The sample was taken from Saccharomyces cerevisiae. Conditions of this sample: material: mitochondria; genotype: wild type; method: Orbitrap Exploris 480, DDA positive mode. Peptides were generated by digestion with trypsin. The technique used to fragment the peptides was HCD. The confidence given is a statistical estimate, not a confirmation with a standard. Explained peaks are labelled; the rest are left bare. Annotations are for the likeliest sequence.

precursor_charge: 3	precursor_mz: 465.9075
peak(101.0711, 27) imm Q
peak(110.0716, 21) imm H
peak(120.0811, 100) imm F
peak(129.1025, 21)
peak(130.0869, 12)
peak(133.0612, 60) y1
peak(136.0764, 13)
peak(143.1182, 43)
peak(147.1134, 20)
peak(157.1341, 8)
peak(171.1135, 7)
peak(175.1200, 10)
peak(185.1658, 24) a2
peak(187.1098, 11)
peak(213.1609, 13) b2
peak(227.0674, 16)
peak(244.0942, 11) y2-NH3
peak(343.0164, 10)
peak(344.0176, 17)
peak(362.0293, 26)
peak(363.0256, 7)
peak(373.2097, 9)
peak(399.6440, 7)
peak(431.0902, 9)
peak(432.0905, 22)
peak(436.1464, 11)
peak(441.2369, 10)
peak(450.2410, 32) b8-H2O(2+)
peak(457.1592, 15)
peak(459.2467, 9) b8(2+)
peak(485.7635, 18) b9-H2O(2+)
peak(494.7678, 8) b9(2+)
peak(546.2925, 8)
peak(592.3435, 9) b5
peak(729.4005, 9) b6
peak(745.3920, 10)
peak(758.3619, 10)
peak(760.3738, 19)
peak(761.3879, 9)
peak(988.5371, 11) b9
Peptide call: VLEHLHSTAFQN (99%)
Modified residues: none | Elemental formula: C62H94N18O19 | Calculated mass: 1394.6943 Da | Mass error: +4.6 ppm | Share of listed intensity explained: 49% | Backbone bonds with an ion: 6 of 11 | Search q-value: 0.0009 | Species: Saccharomyces cerevisiae | Termini: one end was not made by the enzyme